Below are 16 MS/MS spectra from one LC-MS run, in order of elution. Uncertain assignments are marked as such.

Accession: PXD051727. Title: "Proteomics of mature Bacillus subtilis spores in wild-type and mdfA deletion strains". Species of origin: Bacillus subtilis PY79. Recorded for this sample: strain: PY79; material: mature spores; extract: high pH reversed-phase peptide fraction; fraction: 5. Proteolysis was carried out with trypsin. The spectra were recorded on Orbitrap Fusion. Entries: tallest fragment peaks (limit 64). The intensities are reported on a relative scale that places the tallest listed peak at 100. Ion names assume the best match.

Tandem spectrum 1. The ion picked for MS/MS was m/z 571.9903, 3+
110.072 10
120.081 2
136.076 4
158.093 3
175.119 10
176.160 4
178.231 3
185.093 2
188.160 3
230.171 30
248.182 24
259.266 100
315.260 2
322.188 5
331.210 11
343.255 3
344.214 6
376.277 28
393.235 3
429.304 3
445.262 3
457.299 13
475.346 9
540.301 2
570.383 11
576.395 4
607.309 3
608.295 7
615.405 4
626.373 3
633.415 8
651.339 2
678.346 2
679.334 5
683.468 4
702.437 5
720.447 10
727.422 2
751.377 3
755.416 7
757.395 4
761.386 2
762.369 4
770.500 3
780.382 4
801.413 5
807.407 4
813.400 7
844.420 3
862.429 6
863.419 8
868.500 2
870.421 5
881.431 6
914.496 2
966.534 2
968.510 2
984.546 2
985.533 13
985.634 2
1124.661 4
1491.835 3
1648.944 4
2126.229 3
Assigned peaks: cleaved tag = 230.171, b1 = 344.214, y1 = 376.277, b2 = 445.262, y2 = 475.346, y3 = 576.395, b3 = 608.295, y4-H2O = 615.405, y4 = 633.415, a4 = 651.339, b4 = 679.334, y5-H2O = 702.437, y5 = 720.447, b5-H2O = 762.369, b5 = 780.382, b6-H2O = 863.419, b6 = 881.431
Possible identities:
* (tmt)-NTM(diox)ATTLSGTVK(tmt) 90%
Mods: a TMT 6/10/11-plex tag on the N-terminus, dioxidation on M3 and a TMT 6/10/11-plex tag on K12
Chemical formula: C66[13C]8H130N16[15N]2O25S
Matched intensity: 31%

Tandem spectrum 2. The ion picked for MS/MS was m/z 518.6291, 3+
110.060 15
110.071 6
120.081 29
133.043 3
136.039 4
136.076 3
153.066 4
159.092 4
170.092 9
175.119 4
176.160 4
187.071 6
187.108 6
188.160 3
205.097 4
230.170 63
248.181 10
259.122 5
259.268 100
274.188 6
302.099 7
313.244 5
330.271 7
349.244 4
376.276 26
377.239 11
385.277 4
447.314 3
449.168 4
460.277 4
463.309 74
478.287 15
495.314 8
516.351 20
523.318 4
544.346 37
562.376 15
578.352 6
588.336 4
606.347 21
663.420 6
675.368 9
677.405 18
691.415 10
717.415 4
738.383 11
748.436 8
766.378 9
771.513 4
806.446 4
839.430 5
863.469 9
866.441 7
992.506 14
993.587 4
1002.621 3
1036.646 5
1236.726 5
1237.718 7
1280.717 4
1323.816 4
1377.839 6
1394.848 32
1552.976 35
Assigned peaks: immonium F = 120.081, immonium W = 159.092, cleaved tag = 230.170, int GED = 302.099, a1 = 330.271, y1 = 376.276, int FGED = 449.168, y2 = 463.309, a2 = 516.351, b2 = 544.346, y3 = 562.376, a3 = 663.420, y4 = 677.405, b3 = 691.415, b4 = 748.436, y5 = 806.446, y6 = 863.469, b6 = 992.506
Possible identities:
* K(tmt)WFGEDVSK(tmt) 95%
Mods: a TMT 6/10/11-plex tag on K1 and a TMT 6/10/11-plex tag on K9
Chemical formula: C67[13C]8H114N14[15N]2O19
Matched intensity: 45%

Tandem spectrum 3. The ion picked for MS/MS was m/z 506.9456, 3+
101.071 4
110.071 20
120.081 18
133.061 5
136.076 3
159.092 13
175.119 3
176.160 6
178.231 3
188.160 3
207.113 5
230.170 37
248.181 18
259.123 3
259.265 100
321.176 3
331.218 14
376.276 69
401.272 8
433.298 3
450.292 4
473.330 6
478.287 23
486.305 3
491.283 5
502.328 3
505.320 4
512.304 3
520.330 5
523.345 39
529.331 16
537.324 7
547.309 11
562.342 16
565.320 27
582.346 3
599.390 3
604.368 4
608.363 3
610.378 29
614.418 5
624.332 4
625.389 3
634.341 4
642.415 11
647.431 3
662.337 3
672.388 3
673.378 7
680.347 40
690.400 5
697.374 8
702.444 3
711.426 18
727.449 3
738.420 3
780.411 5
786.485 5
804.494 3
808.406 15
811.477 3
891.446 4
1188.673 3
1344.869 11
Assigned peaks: immonium Q = 101.071, immonium F = 120.081, cleaved tag = 230.170, b1 = 331.218, y1 = 376.276, a2 = 450.292, b2 = 478.287, y2 = 523.345, a3 = 537.324, b3-H2O = 547.309, b3 = 565.320, y3 = 610.378, b4-H2O = 662.337, b4 = 680.347, y4 = 711.426, a5 = 780.411, b5 = 808.406, b6-H2O = 891.446
Possible identities:
* (tmt)-TFSN(deam)QTSFK(tmt) 90%
Mods: a TMT 6/10/11-plex tag on the N-terminus, deamidation on N4 and a TMT 6/10/11-plex tag on K9
Chemical formula: C63[13C]8H109N13[15N]2O21
Matched intensity: 51%

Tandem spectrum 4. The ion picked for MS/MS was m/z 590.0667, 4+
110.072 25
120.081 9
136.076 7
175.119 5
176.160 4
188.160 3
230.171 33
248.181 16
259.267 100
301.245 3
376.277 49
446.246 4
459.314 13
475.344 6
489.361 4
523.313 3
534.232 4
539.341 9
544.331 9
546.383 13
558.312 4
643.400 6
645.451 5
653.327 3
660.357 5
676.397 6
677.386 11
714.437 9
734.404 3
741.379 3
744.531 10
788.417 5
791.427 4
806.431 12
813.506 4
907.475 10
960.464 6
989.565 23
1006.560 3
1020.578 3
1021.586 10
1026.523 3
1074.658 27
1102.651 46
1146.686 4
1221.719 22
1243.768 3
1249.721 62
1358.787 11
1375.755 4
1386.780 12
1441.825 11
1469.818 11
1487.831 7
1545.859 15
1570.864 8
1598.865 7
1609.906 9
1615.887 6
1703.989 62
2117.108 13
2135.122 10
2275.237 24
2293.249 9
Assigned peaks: immonium H = 110.072, immonium F = 120.081, cleaved tag = 230.171, y1 = 376.277, b2 = 446.246, y2-CH4SO = 459.314, y2 = 523.313, int K(tmt)EG = 544.331, y3-CH4SO = 677.386, y3 = 741.379, y4-CH4SO = 806.431, y5-CH4SO = 907.475, b5 = 989.565, a6 = 1074.658, b6 = 1102.651, a7 = 1221.719, b7 = 1249.721, a8 = 1358.787, b8 = 1386.780, b9-H2O = 1469.818, b9 = 1487.831, b10-H2O = 1598.865
Possible identities:
* (tmt)-TDK(tmt)EGIFHTEW(diox)M(ox)K(tmt) 90%
Mods: a TMT 6/10/11-plex tag on the N-terminus, a TMT 6/10/11-plex tag on K3, dioxidation on W11, oxidation on M12 and a TMT 6/10/11-plex tag on K13
Chemical formula: C97[13C]12H168N21[15N]3O31S
Matched intensity: 48%

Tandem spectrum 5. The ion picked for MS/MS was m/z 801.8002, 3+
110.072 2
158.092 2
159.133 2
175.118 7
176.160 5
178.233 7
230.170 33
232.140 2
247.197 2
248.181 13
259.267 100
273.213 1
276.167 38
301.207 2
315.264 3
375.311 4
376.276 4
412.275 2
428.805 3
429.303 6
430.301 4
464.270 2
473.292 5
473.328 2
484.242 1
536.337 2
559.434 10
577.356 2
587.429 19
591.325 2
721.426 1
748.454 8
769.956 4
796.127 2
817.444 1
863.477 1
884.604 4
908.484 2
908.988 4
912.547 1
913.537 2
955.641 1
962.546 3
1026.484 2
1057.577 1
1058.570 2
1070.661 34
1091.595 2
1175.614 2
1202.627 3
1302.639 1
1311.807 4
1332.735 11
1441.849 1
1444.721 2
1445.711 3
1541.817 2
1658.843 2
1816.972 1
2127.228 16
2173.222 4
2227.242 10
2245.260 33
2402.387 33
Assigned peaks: y1-NH3 = 158.092, y1 = 175.118, cleaved tag = 230.170, y2 = 276.167, int PSLAD = 484.242, a1 = 559.434, b1 = 587.429, y4 = 748.454, y5 = 863.477, b4 = 884.604, y14^2+ = 908.484, y14^2+ M+1 = 908.988, b5 = 955.641, y6 = 962.546, b6 = 1070.661, y7 = 1091.595, y8-NH3 = 1202.627, b8 = 1311.807, y9 = 1332.735, b13 = 2127.228, precursor = 2402.387
Possible identities:
* (tmt)-K(tmt)PSLADIQEVDK(tmt)DTR at M+1 99%
Mods: a TMT 6/10/11-plex tag on the N-terminus, a TMT 6/10/11-plex tag on K1 and a TMT 6/10/11-plex tag on K12
Chemical formula: C96[13C]12H183N24[15N]3O33
Matched intensity: 48%

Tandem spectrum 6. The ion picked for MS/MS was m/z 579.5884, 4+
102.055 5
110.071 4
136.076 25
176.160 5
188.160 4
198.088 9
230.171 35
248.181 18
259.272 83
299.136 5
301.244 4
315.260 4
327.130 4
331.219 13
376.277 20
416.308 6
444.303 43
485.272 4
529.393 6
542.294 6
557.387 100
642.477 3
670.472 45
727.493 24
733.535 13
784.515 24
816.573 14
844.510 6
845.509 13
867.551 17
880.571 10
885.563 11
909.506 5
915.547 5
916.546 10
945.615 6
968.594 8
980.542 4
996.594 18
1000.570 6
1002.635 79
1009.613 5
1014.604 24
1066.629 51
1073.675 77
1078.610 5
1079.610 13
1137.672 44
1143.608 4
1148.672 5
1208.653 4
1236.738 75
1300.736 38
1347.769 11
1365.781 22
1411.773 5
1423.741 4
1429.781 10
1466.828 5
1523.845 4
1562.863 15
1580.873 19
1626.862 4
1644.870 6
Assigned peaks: immonium E = 102.055, immonium Y = 136.076, cleaved tag = 230.171, b1 = 331.219, y1 = 376.277, a2 = 416.308, b2 = 444.303, a3 = 529.393, b3 = 557.387, a4 = 642.477, b4 = 670.472, b5 = 727.493, y2 = 733.535, b6 = 784.515, y3-CH4SO = 816.573, b7-H2O = 867.551, y3 = 880.571, b7 = 885.563, y4-CH4SO = 945.615, b8-H2O = 996.594, y5-CH4SO = 1002.635, y4 = 1009.613, b8 = 1014.604, y5 = 1066.629, y6-CH4SO = 1073.675, y6 = 1137.672, y7-CH4SO = 1236.738, y7 = 1300.736, y8-CH4SO = 1365.781, y8-H2O = 1411.773, y8 = 1429.781, y9-CH4SO = 1466.828, y10-CH4SO = 1523.845, y11-CH4SO = 1580.873, y11-H2O = 1626.862, y11 = 1644.870
Possible identities:
* (tmt)-TILIGGTEYAGEM(ox)K(tmt)K(tmt) at M+1 99%
Mods: a TMT 6/10/11-plex tag on the N-terminus, oxidation on M13, a TMT 6/10/11-plex tag on K14 and a TMT 6/10/11-plex tag on K15
Chemical formula: C95[13C]12H179N20[15N]3O30S
Matched intensity: 77%

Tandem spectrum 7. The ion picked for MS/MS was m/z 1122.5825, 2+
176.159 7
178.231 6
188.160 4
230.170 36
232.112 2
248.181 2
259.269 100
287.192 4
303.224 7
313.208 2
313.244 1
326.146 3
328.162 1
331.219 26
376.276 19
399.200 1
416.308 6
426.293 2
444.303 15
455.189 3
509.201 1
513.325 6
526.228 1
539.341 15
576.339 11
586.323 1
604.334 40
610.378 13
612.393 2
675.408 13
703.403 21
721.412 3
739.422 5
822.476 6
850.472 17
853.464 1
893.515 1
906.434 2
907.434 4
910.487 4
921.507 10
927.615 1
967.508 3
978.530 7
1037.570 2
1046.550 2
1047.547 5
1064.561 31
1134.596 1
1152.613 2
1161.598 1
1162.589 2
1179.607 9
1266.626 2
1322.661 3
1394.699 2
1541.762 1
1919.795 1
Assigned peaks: cleaved tag = 230.170, a1 = 303.224, int NPGG = 326.146, b1 = 331.219, y1 = 376.276, a2 = 416.308, b2-H2O = 426.293, b2 = 444.303, int PGGNE = 455.189, int PGGNEA = 526.228, y2 = 539.341, a3 = 576.339, b3-H2O = 586.323, b3 = 604.334, y3 = 610.378, a4 = 675.408, b4 = 703.403, y4-H2O = 721.412, y4 = 739.422, a5 = 822.476, b5 = 850.472, y5 = 853.464, a6 = 893.515, y6 = 910.487, b6 = 921.507, y7 = 967.508, b7 = 978.530, y8-H2O = 1046.550, b8-H2O = 1047.547, y8 = 1064.561, b9-H2O = 1161.598, b9-NH3 = 1162.589, b9 = 1179.607, y11 = 1322.661
Possible identities:
* (tmt)-TIC(cam)VFAGSNPGGNEAYK(tmt) at M+1 99%
Mods: a TMT 6/10/11-plex tag on the N-terminus, carbamidomethylation on C3 and a TMT 6/10/11-plex tag on K17
Chemical formula: C93[13C]8H157N23[15N]2O30S
Matched intensity: 68%

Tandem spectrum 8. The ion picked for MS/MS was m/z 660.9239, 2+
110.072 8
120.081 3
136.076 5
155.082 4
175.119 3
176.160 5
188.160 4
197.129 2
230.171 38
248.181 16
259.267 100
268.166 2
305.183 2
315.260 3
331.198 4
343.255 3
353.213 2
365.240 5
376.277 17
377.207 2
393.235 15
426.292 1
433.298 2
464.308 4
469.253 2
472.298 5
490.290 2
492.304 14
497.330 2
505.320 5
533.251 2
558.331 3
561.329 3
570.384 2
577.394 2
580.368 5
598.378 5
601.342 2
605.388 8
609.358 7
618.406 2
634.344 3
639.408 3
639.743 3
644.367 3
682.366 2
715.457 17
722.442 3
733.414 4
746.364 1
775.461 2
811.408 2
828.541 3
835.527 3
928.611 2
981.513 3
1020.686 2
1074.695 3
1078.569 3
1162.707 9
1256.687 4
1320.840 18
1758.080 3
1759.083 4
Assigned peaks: immonium Y = 136.076, cleaved tag = 230.171, a1 = 365.240, y1 = 376.277, b1 = 393.235, y6^2+ = 464.308, b2 = 492.304, y2 = 505.320, a3 = 577.394, b3 = 605.388, y3 = 618.406, y4 = 715.457, y5 = 828.541
Possible identities:
* (tmt)-YVLPIEK(tmt) at M+1 99%
Mods: a TMT 6/10/11-plex tag on the N-terminus and a TMT 6/10/11-plex tag on K7
Chemical formula: C58[13C]8H108N10[15N]2O15
Matched intensity: 32%

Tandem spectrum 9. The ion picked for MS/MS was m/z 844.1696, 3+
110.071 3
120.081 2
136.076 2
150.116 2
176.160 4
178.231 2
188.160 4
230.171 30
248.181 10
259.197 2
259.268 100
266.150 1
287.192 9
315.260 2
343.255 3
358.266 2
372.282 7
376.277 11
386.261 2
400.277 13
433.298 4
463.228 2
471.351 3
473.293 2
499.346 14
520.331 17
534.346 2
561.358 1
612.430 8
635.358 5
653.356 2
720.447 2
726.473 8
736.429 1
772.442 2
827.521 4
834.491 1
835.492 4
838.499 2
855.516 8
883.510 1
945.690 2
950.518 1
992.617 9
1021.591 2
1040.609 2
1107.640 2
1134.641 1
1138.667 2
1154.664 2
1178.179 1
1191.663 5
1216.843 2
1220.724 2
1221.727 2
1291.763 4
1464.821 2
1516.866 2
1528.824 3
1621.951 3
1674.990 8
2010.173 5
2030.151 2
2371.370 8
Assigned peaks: cleaved tag = 230.171, a1 = 259.197, b1 = 287.192, y1-H2O = 358.266, a2 = 372.282, y1 = 376.277, b2 = 400.277, y2 = 433.298, a3 = 471.351, b3 = 499.346, y3 = 520.331, b4 = 612.430, y4 = 635.358, b5 = 726.473, a6 = 827.521, b6 = 855.516, y5 = 992.617, b8-H2O = 1021.591, y6 = 1107.640, b9 = 1138.667, y7 = 1220.724, y7 M+1 = 1221.727, y8 = 1291.763, y15 = 2030.151
Possible identities:
* (tmt)-GIVLNEPSVVALDK(tmt)N(deam)SGK(tmt) at M+2 90%
Mods: a TMT 6/10/11-plex tag on the N-terminus, a TMT 6/10/11-plex tag on K14, deamidation on N15 and a TMT 6/10/11-plex tag on K18
Chemical formula: C104[13C]12H197N24[15N]3O34
Matched intensity: 45%

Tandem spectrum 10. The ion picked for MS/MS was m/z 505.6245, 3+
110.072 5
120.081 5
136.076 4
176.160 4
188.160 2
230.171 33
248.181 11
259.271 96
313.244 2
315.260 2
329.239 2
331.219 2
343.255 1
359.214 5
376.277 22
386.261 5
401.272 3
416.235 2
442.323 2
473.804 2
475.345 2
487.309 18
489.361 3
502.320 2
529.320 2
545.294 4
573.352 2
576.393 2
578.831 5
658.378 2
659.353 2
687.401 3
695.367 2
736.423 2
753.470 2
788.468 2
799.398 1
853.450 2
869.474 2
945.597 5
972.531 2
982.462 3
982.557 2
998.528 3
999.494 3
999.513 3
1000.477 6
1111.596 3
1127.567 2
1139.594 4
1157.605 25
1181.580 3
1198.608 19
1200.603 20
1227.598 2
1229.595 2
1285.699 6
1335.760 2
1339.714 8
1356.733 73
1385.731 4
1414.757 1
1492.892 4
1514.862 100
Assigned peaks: -
Possible identities: unidentified

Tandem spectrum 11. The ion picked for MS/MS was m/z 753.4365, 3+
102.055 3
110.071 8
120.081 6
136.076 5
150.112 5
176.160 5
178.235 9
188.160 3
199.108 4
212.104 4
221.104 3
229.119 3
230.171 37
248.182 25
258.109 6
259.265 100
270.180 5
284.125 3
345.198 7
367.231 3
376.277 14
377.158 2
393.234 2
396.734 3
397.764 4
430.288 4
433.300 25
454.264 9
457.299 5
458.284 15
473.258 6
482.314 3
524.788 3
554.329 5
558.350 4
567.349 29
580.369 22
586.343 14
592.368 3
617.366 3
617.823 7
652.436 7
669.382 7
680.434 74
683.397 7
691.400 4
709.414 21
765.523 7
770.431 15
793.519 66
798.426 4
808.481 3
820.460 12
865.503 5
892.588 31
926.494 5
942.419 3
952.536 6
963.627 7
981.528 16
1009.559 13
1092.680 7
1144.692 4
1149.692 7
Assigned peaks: immonium E = 102.055, immonium H = 110.071, immonium F = 120.081, int VE = 229.119, cleaved tag = 230.171, int AEG = 258.109, b1 = 367.231, y1 = 376.277, y2 = 433.300, b2 = 454.264, b7^2+ = 482.314, b3 = 567.349, y3 = 580.369, a4 = 652.436, b4 = 680.434, y4-H2O = 691.400, y4 = 709.414, a5 = 765.523, b5 = 793.519, y5 = 808.481, y6 = 865.503, b6 = 892.588, y7 = 952.536, b7 = 963.627, y8 = 1009.559, b9 = 1149.692
Possible identities:
* (tmt)-HSIIIVAEGVGSGVEFGK(tmt) at M+1 99%
Mods: a TMT 6/10/11-plex tag on the N-terminus and a TMT 6/10/11-plex tag on K18
Chemical formula: C97[13C]8H171N23[15N]2O29
Matched intensity: 55%

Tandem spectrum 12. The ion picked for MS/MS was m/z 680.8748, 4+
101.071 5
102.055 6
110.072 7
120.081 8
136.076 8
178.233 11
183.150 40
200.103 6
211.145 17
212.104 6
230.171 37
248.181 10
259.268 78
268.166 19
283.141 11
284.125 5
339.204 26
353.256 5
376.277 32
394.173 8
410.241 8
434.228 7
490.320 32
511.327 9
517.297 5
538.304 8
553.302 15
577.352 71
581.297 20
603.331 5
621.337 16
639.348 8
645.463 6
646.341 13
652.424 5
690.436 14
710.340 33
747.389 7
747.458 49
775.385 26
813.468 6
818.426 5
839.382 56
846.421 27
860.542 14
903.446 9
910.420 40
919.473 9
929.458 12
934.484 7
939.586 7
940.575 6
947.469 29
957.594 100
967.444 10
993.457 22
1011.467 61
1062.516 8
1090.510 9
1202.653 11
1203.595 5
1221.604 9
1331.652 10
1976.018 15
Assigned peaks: immonium Q = 101.071, immonium E = 102.055, immonium F = 120.081, int PI-CO = 183.150, int QA = 200.103, int PI = 211.145, cleaved tag = 230.171, int PLG = 268.166, int PIQ = 339.204, y1 = 376.277, int PIQA = 410.241, b2 = 434.228, y2 = 490.320, b3-CH4SO = 517.297, a3 = 553.302, y3 = 577.352, b3 = 581.297, int PIQAQT = 639.348, b4-CH4SO = 646.341, y4 = 690.436, b4 = 710.340, y5 = 747.458, b5-CH4SO = 775.385, b5 = 839.382, b6-CH4SO = 846.421, y6 = 860.542, b6 = 910.420, y7-H2O = 939.586, y7-NH3 = 940.575, b7-CH4SO = 947.469, y7 = 957.594, b7-H2O = 993.457, b7 = 1011.467, b8-H2O = 1090.510, b9-H2O = 1203.595, b9 = 1221.604, b10-H2O = 1331.652
Possible identities:
* (tmt)-M(ox)GFEEATPIQAQTIPLGLSNK(tmt) at M+1 95%
Mods: a TMT 6/10/11-plex tag on the N-terminus, oxidation on M1 and a TMT 6/10/11-plex tag on K21
Chemical formula: C115[13C]8H201N27[15N]2O37S
Matched intensity: 75%

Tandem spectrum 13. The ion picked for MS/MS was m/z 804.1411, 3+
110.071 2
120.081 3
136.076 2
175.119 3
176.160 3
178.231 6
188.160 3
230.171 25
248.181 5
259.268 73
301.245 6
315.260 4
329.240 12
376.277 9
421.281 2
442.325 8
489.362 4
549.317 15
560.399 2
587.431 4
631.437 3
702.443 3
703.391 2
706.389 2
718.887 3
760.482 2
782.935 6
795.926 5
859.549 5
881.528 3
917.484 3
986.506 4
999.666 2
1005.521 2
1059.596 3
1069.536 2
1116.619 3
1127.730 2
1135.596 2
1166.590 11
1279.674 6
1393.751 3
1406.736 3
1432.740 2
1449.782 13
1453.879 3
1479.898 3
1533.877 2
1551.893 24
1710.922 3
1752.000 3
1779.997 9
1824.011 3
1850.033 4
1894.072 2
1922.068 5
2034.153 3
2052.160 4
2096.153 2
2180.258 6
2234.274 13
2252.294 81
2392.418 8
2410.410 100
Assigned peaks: cleaved tag = 230.171, y1 = 376.277, y2 = 489.362, y3 = 560.399, b1 = 587.431, y4 = 631.437, y11^2+ = 706.389, y5 = 760.482, y6 = 859.549, b5 = 999.666, b6 = 1127.730, y11-H2O = 1393.751, b10-H2O = 1533.877, b10 = 1551.893, y14 = 1710.922, a12 = 1752.000, b12 = 1779.997, y15 = 1824.011, a14 = 1894.072, b14 = 1922.068
Possible identities:
* (tmt)-K(tmt)IGIEQSLSDVEAALK(tmt) with a sodium ion in place of a proton (+21.982 Da); the site is not settled 90%

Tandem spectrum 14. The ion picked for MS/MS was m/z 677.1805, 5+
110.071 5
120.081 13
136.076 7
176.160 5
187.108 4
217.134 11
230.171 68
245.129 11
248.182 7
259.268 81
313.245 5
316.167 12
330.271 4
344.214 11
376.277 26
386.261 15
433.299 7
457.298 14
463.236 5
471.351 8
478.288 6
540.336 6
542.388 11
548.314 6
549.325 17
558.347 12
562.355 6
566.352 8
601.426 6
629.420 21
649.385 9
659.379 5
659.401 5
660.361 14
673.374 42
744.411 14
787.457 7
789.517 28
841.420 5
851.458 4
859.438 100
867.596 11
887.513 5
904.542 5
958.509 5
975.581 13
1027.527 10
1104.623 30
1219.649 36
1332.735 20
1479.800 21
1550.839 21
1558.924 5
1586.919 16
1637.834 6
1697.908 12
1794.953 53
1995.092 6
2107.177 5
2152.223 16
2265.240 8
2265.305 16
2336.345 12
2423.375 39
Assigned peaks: immonium F = 120.081, int VS = 187.108, int PF-CO = 217.134, cleaved tag = 230.171, int PF = 245.129, int PFA = 316.167, b1 = 344.214, y1 = 376.277, b2 = 457.298, int PFAF = 463.236, int LK(tmt) = 471.351, b3-H2O = 540.336, int ALK(tmt) = 542.388, b3 = 558.347, int SALK(tmt) = 629.420, y4-NH3 = 659.401, b4 = 673.374, b5 = 744.411, y5 = 789.517, b6-H2O = 841.420, b6 = 859.438, y6-NH3 = 887.513, y6 = 904.542, b7 = 958.509, y7 = 975.581, b8-H2O = 1027.527, y8 = 1104.623, y9 = 1219.649, y10 = 1332.735, y11 = 1479.800, y12 = 1550.839, a11 = 1558.924, b11 = 1586.919, y13 = 1697.908, y14 = 1794.953, y15 = 2152.223, y16 = 2265.305, y17 = 2336.345, y18 = 2423.375
Possible identities:
* (tmt)-NLTDADVSALK(tmt)PFAFIDEADISGRK(tmt) at M+1 98%
Mods: a TMT 6/10/11-plex tag on the N-terminus, a TMT 6/10/11-plex tag on K11 and a TMT 6/10/11-plex tag on K25
Chemical formula: C143[13C]12H249N34[15N]3O46
Matched intensity: 75%

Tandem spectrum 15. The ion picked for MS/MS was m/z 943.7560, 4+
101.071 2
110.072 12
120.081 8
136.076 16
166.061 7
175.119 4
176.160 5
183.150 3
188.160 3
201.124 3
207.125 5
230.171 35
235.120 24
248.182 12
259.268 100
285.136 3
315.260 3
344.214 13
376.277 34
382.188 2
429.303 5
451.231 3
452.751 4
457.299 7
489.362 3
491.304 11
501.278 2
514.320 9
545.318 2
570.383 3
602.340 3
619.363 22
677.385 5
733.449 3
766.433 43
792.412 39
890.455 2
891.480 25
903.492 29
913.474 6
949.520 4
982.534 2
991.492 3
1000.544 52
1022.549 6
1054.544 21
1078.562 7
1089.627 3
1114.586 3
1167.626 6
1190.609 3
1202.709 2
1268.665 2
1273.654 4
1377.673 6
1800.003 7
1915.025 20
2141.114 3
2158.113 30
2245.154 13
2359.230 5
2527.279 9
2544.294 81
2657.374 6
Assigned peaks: immonium Q = 101.071, immonium H = 110.072, immonium F = 120.081, immonium Y = 136.076, int SL = 201.124, int PH-CO = 207.125, cleaved tag = 230.171, int PH = 235.120, int HF = 285.136, b1 = 344.214, y1 = 376.277, int PHF = 382.188, a2 = 429.303, b2 = 457.299, y2 = 491.304, b3 = 514.320, y3-NH3 = 602.340, y3 = 619.363, b4 = 677.385, y4 = 766.433, b5 = 792.412, b6 = 891.480, y5 = 903.492, y6-H2O = 982.534, y6 = 1000.544, b7 = 1054.544, b8 = 1167.626, b9 = 1268.665, b12 = 1800.003, b13 = 1915.025, b15 = 2158.113, b16 = 2245.154, b19-NH3 = 2527.279, b19 = 2544.294, b20 = 2657.374
Possible identities:
* (tmt)-NIGYDVYLTSSK(tmt)DQDSLADIIPHFQDK(tmt) at M+2 99%
Mods: a TMT 6/10/11-plex tag on the N-terminus, a TMT 6/10/11-plex tag on K12 and a TMT 6/10/11-plex tag on K27
Chemical formula: C161[13C]12H268N37[15N]3O53
Matched intensity: 74%

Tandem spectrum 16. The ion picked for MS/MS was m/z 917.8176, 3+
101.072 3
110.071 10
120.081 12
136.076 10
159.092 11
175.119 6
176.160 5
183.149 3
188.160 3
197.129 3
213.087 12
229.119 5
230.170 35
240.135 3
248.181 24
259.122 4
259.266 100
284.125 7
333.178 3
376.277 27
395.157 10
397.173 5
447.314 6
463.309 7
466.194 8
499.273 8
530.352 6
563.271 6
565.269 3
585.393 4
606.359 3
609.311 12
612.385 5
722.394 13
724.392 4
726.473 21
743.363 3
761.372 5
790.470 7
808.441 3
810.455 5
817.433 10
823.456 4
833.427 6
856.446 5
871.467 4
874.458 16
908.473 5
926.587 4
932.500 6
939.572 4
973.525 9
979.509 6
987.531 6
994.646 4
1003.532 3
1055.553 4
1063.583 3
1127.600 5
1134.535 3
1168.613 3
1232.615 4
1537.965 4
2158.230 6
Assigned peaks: immonium Q = 101.072, immonium F = 120.081, cleaved tag = 230.170, y1 = 376.277, y2 = 463.309, y4 = 724.392, y5 = 823.456, b5 = 833.427, b6 = 932.500, b7 = 1003.532
Possible identities:
* (tmt)-FLDP(ox)DVAASAAAQNAAGLVTC(cam)SK(tmt) 35%
* something unlisted 65%